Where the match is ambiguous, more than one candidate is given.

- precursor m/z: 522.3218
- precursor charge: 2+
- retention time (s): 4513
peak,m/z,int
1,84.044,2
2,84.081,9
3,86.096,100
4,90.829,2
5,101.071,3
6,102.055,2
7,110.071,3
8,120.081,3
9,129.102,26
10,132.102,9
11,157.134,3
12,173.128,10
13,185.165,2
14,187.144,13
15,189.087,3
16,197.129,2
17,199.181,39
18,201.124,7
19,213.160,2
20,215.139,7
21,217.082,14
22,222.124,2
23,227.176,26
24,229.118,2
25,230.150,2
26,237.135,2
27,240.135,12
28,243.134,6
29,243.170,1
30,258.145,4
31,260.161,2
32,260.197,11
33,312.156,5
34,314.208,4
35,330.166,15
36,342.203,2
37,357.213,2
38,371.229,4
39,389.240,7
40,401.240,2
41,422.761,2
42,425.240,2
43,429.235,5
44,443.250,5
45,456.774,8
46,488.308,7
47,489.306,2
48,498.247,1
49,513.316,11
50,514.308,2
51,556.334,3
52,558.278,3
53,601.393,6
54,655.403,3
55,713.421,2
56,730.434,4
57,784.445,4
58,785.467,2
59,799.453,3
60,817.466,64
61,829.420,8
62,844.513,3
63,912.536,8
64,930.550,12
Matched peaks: y1+ +I 132.10, y2+ +K 260.20, y3+ +E 389.24, y4+ +V 488.31, y5+ +L 601.39, y6+ +E 730.43, y7+ +S 817.47, y8+ +L 930.55, b2+ +IL 227.18, b3+ +S 314.21, b4+ +E 443.25, b5+ +L 556.33, b6+ +V 655.40, b7+ +E 784.45, b8+ +K 912.54, b8++ 456.77, y2-NH3+ 243.17, y3-H2O+ 371.23, y7-H2O+ 799.45, b4-H2O+ 425.24, a2+ 199.18, parent-H2O++ 513.32, internal LS-CO 173.13, internal LV-CO 185.17, internal SE-CO 189.09, internal LS 201.12, internal LV 213.16, internal EL-CO 215.14, internal SE 217.08, internal VE 229.12, internal EK-CO 230.15, internal EK-H2O 240.14, internal EL 243.13, internal EK 258.15, internal LSE-H2O 312.16, internal LSE 330.17, internal ELV 342.20, internal VEK 357.21, internal SELV 429.24, imm. E-H2O 84.04, imm. K-NH3 84.08, imm. L/I 86.10, imm. E 102.06
What it could be:
  ILSELVEKI (99%)
Elemental formula: C48H86N10O15 | Error: +1.6 ppm | Backbone bonds with an ion: 8 of 8 | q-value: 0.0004 | Species: Homo sapiens | Neutral mass: 1042.629 Da | Residues whose order the peaks leave open: none

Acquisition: Sample species: Homo sapiens. Experimental condition: run type: fraction series; strain: SK-N-MC expressing HLA-A*02:01; material: cells; health: Ewing sarcoma; treatment: interferon gamma; dose: 100 IU/mL; time: 24 h; extract: HLA class I peptides (bb7.2 immunoprecipitation); fraction: 7. The experiment did not involve protease digestion of the sample. The mass spectrometer used was Orbitrap Fusion, with HCD as the fragmentation method.